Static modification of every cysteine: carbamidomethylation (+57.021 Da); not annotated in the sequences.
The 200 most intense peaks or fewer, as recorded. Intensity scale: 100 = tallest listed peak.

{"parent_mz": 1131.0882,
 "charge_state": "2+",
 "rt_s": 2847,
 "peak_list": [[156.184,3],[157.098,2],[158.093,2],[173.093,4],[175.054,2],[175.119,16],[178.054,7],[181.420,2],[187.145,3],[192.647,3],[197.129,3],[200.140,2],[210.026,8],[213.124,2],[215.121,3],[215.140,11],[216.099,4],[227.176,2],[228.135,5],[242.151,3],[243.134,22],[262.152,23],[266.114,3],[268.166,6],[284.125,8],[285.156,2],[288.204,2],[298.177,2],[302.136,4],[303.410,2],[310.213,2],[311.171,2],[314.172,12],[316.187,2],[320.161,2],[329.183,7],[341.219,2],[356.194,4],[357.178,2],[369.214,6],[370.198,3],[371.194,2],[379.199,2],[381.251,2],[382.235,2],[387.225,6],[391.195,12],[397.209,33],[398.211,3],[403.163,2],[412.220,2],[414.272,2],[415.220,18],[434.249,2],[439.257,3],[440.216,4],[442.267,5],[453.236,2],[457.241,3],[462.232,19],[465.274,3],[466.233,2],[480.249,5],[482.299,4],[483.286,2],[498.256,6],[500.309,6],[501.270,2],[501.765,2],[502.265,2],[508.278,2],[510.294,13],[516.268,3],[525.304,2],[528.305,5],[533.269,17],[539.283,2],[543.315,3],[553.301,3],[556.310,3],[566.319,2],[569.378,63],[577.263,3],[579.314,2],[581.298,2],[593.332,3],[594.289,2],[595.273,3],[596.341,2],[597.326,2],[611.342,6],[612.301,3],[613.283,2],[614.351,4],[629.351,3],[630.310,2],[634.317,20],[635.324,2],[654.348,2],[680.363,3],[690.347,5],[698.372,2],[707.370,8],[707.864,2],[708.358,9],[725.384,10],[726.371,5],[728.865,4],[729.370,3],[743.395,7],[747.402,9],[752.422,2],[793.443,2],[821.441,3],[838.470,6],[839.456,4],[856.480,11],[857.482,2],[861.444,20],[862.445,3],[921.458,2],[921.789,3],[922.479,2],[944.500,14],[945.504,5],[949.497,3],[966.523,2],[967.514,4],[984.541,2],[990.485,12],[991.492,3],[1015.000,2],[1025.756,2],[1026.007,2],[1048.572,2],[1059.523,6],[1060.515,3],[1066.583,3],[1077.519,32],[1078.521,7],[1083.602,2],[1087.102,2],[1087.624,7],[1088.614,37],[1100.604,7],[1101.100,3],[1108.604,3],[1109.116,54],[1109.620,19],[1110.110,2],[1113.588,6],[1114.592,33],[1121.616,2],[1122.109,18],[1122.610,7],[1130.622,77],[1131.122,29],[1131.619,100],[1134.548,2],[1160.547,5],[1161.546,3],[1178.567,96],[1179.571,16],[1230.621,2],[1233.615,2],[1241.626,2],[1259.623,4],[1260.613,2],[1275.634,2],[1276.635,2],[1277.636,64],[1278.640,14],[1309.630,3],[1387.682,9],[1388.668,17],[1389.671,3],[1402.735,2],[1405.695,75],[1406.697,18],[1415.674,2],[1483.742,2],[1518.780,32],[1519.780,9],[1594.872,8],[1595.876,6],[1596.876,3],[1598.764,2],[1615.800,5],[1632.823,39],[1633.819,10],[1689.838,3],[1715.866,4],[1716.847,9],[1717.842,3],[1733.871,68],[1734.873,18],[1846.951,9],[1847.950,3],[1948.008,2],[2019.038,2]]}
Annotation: 158.093 = y1-NH3+, 173.093 = int(AT), 175.119 = y1+, 200.140 = int(NL-CO), 215.140 = a2+, 216.099 = int(TN), 228.135 = int(NL), 242.151 = int(LQ), 243.134 = b2+, 262.152 = y2+, 284.125 = int(EAT-H2O), 298.177 = int(TIT-H2O), 302.136 = int(EAT), 311.171 = int(ITN-H2O), 314.172 = b3+, 316.187 = int(TIT), 329.183 = int(ITN), 341.219 = int(LQV), 356.194 = int(NLQ), 357.178 = int(ENL), 387.225 = a4+, 391.195 = y3+, 397.209 = b4-H2O+, 398.211 = b4-H2O+ isotope, 415.220 = b4+, 442.267 = int(ITNL), 457.241 = int(TNLQ), 462.232 = y4+, 500.309 = a5+, 510.294 = b5-H2O+, 528.305 = b5+, 533.269 = y5+, 611.342 = b6-H2O+, 629.351 = b6+, 630.310 = y12-H2O++, 634.317 = y6+, 635.324 = y6+ isotope, 725.384 = b7-H2O+, 726.371 = b7-NH3+, 743.395 = b7+, 747.402 = y7+, 838.470 = b8-H2O+, 839.456 = b8-NH3+, 856.480 = b8+, 857.482 = b8+ isotope, 861.444 = y8+, 862.445 = y8+ isotope, 966.523 = b9-H2O+, 967.514 = b9-NH3+, 984.541 = b9+, 990.485 = y9+, 991.492 = y9+ isotope, 1066.583 = b10-NH3+, 1077.519 = y10+, 1078.521 = y10+ isotope, 1083.602 = b10+, 1160.547 = y11-H2O+, 1161.546 = y11-H2O+ isotope, 1178.567 = y11+, 1179.571 = y11+ isotope, 1259.623 = y12-H2O+, 1277.636 = y12+, 1278.640 = y12+ isotope, 1387.682 = y13-H2O+, 1388.668 = y13-NH3+, 1389.671 = y13-NH3+ isotope, 1405.695 = y13+, 1406.697 = y13+ isotope, 1518.780 = y14+, 1519.780 = y14+ isotope, 1615.800 = y15-NH3+, 1632.823 = y15+, 1633.819 = y15+ isotope, 1715.866 = y16-H2O+, 1716.847 = y16-NH3+, 1717.842 = y16-NH3+ isotope, 1733.871 = y16+, 1734.873 = y16+ isotope, 1846.951 = y17+, 1847.950 = y17+ isotope, 1948.008 = y18+, 2019.038 = y19+
Proposed sequence: LEATITNLQVTSENLTAAESR, probability 99%
Formula: C94H161N27O37
Calculated mass: 2260.1547 Da
Intensity explained: 56%
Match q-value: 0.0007
Protein: Flagellin (hag, A0A0S4KVJ2)
Protein positions: 212-232
Taxon: Candidatus Nitrospira
Measured neutral mass: 2260.162 Da
Order not fixed by the main ion series: L1-E2

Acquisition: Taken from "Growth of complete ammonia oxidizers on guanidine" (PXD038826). The sample was prepared from Candidatus Nitrospira inopinata. The proteins had been digested by trypsin. Spectra from Q Exactive HF, fragmentation method HCD.